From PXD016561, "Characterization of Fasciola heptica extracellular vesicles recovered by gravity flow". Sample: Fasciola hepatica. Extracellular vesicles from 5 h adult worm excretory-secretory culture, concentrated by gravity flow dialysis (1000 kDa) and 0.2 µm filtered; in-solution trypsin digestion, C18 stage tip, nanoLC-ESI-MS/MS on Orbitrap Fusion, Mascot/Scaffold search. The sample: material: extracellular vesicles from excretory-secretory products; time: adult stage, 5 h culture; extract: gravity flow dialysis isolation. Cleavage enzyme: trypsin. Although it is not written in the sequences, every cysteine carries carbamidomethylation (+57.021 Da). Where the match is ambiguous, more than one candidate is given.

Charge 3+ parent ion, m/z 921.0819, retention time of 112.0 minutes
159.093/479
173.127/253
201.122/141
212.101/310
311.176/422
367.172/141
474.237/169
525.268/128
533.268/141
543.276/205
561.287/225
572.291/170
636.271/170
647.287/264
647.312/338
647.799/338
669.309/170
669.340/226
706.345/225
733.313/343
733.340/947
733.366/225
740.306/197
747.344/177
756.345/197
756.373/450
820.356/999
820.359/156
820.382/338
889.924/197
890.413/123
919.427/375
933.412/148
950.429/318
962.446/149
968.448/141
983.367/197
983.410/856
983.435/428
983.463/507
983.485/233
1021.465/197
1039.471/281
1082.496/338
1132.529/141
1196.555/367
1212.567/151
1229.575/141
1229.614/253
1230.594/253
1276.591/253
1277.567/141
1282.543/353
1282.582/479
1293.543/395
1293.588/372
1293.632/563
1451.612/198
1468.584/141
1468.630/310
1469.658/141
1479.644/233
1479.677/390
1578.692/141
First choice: TVVNEYDFAGGEWPNVYSPGEM(ox)QR, secure
Mods: oxidation on M22
Chemical formula: C122H173N31O41S
Precursor error: +4.1 ppm
Matched intensity: 40%
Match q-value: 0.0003
Observed mass: 2760.224 Da
Residues the ladder does not order: T1-V2, V3-E5, D7-F8, G10-E12, G20-R24
Annotated peaks:
| m/z | ion |
|---|---|
| 159.093 | imm. W |
| 173.127 | a2 |
| 201.122 | b2 |
| 367.172 | y6^2 |
| 474.237 | int PNVY |
| 525.268 | b5-H2O |
| 543.276 | b5 |
| 636.271 | y5 |
| 647.287 | y11^2 |
| 706.345 | b6 |
| 733.340 | y6 |
| 820.359 | y7 |
| 919.427 | y8-CH4SO |
| 950.429 | b8-H2O |
| 968.448 | b8 |
| 983.435 | y8 |
| 1021.465 | b9-H2O |
| 1039.471 | b9 |
| 1082.496 | y9 |
| 1196.555 | y10 |
| 1282.543 | b12 |
| 1293.588 | y11 |
| 1451.612 | b13-NH3 |
| 1468.630 | b13 |
| 1479.677 | y12 |